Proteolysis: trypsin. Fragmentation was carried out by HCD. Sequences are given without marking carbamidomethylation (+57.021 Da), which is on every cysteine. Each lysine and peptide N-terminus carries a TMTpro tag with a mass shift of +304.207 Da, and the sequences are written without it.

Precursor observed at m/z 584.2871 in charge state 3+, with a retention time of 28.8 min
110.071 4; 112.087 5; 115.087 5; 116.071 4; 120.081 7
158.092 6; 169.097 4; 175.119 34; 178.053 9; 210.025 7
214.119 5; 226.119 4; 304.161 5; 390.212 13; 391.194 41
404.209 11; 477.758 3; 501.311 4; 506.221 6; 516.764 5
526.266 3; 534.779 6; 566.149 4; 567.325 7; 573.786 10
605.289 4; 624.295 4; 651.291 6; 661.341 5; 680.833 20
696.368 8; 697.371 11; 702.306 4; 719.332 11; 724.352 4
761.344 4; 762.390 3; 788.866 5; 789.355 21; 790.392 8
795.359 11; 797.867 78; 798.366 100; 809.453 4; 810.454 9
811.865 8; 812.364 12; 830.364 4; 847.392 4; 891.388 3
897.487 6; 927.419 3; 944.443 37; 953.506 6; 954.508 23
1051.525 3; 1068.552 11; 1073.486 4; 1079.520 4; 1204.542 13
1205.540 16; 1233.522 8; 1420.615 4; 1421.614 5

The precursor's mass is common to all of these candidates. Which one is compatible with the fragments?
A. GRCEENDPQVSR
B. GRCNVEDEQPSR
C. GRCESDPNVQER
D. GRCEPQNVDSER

Answer: D
Matches among the b and y ions: 6 for A, 4 for B, 8 for C and 16 for D.

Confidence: firm, 99%
Marked peaks: immonium R-NH3 112.087, y1-NH3 158.092, y1 175.119, y2 304.161, y3 391.194, b4²⁺ 404.209, b2-NH3 501.311, y4 506.221, b6²⁺ 516.764, b7²⁺ 573.786, y5 605.289, b3-NH3 661.341, b9²⁺ 680.833, y6-NH3 702.306, y6 719.332, b10²⁺ 724.352, b11²⁺ 788.866, y7-NH3 830.364, y7 847.392, y8-NH3 927.419, y8 944.443, y9 1073.486, y10 1233.522